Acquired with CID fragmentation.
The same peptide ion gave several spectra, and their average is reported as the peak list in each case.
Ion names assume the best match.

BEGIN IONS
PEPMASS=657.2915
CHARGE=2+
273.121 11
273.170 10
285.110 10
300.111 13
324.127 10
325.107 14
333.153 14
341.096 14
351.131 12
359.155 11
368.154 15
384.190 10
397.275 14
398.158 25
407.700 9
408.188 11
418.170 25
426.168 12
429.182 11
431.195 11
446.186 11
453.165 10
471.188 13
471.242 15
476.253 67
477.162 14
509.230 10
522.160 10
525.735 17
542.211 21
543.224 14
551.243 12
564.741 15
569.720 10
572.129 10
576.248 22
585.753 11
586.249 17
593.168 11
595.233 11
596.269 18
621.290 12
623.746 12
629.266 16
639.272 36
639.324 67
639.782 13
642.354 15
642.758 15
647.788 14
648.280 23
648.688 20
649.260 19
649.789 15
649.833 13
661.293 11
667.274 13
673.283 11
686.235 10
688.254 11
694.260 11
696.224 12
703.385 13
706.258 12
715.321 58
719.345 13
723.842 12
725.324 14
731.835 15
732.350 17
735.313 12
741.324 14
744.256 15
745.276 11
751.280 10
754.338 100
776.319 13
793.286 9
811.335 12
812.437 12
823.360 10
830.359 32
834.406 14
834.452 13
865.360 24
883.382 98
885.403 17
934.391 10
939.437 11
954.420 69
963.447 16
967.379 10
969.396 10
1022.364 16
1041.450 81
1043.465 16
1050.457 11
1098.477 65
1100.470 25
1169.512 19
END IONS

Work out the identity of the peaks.
* 273.121 = b4+
* 368.154 = internal-YGF
* 431.195 = b6+
* 476.253 = y4+
* 542.211 = b7-H2O+
* 576.248 = y11-H2O++
* 639.324 = y5+
* 648.280 = p-H2O++
* 754.338 = y6+
* 865.360 = y7-H2O+
* 883.382 = y7+
* 954.420 = y8+
* 1041.450 = y9+
* 1098.477 = y10+
* 1169.512 = y11+

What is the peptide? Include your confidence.
* GSAGSAEDYGFPR: secure, 99%

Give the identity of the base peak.
The signal at m/z 754.338 corresponds to y6+, namely the last 6 residues (DYGFPR), charge 1+.

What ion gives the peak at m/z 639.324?
The peak at m/z 639.324 comes from y5+, that is, the last 5 residues (YGFPR), charge 1+.